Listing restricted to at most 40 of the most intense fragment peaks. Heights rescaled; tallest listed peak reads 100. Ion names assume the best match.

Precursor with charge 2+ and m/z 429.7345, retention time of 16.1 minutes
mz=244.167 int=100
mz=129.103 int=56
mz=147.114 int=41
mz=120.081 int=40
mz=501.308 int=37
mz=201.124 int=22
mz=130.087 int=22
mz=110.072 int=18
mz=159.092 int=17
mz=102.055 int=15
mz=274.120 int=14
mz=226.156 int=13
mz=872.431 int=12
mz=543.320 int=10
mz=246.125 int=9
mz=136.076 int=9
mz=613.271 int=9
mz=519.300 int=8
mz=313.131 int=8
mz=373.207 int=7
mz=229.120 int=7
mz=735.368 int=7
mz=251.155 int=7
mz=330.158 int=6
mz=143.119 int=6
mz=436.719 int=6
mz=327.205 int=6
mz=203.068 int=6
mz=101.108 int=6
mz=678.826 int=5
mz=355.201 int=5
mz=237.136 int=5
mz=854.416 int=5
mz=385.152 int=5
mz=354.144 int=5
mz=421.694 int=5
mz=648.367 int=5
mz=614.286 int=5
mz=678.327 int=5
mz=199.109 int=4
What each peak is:
244.167  y2
129.103  y1-H2O
147.114  y1
130.087  y1-NH3
226.156  y2-H2O
543.320  y5
203.068  b2
101.108  K immonium
Rank 1: SDILADPK
Match probability: 0.95
Theoretical neutral mass: 857.4494 Da | Precursor error: +5.8 ppm | Matched intensity: 44% | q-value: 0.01 | Order taken from the database: S1-D2, L4-D6

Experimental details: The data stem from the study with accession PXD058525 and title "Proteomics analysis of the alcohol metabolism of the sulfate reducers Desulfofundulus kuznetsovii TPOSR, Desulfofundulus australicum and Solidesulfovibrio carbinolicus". Sample conditions: material: cells; genotype: wild type; treatment: electron donor: methanol; dose: 20 mM; medium: sulfate basal medium with cobalt and vitamin B12; time: mid-exponential phase. The digesting enzyme was trypsin. Instrument: Orbitrap Exploris 480, HCD.